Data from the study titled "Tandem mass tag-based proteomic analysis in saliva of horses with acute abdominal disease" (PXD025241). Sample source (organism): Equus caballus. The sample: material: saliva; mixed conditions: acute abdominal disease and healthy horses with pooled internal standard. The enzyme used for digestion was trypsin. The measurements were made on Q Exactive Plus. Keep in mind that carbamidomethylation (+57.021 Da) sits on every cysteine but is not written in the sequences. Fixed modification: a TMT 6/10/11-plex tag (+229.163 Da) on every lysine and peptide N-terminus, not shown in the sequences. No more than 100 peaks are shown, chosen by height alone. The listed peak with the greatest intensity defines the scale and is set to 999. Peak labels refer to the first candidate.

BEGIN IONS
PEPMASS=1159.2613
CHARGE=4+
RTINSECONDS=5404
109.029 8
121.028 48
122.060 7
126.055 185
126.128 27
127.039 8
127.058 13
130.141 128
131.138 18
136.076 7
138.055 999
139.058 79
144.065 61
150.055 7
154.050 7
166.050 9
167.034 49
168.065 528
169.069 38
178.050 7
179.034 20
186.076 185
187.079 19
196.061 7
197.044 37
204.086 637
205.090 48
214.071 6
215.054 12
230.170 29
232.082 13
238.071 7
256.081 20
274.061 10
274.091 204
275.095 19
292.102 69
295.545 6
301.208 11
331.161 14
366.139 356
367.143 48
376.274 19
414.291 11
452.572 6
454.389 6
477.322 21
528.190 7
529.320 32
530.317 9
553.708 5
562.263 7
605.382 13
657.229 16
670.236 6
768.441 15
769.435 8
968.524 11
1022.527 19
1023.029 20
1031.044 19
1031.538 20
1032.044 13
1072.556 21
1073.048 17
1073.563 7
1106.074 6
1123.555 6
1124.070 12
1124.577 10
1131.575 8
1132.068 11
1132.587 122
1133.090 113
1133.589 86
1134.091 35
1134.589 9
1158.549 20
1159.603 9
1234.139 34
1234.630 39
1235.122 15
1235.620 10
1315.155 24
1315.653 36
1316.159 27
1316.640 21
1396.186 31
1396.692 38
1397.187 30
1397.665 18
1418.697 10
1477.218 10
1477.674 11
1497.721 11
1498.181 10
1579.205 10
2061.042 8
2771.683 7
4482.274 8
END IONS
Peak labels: {"376.27": "y1", "477.32": "y2", "605.38": "y3", "768.44": "y4", "968.52": "y6", "301.21": "b1", "414.29": "b2", "529.32": "b3", "138.06": "ox HexNAc fragment", "144.07": "ox HexNAc fragment", "168.07": "ox HexNAc-2H2O", "186.08": "ox HexNAc-H2O", "204.09": "ox HexNAc", "274.09": "ox NeuAc-H2O", "292.10": "ox NeuAc", "366.14": "ox HexHexNAc", "657.23": "ox HexHexNAcNeuAc", "1031.04": "Y0++", "1132.59": "Y1++", "1234.14": "Y2++", "1315.16": "Y3++", "1396.19": "Y4++", "1477.22": "Y5++", "230.17": "cleaved tag", "126.13": "tag reporter", "130.14": "tag reporter", "131.14": "tag reporter", "139.06": "ox HexNAc fragment isotope", "169.07": "ox HexNAc-2H2O isotope", "187.08": "ox HexNAc-H2O isotope", "205.09": "ox HexNAc isotope", "275.10": "ox NeuAc-H2O isotope", "367.14": "ox HexHexNAc isotope", "1031.54": "Y0++ isotope", "1032.04": "Y0++ 2nd isotope", "1133.09": "Y1++ isotope", "1133.59": "Y1++ 2nd isotope", "1134.09": "Y1++ 3rd isotope", "1234.63": "Y2++ isotope", "1235.12": "Y2++ 2nd isotope", "1235.62": "Y2++ 3rd isotope", "1315.65": "Y3++ isotope", "1316.16": "Y3++ 2nd isotope", "1396.69": "Y4++ isotope", "1397.19": "Y4++ 2nd isotope"}
Rank 1: ALDNSSLYAEYQTK plus an N-glycan near 2571 Da; its composition is open, taking the precursor as the M+2 isotope peak (0.90)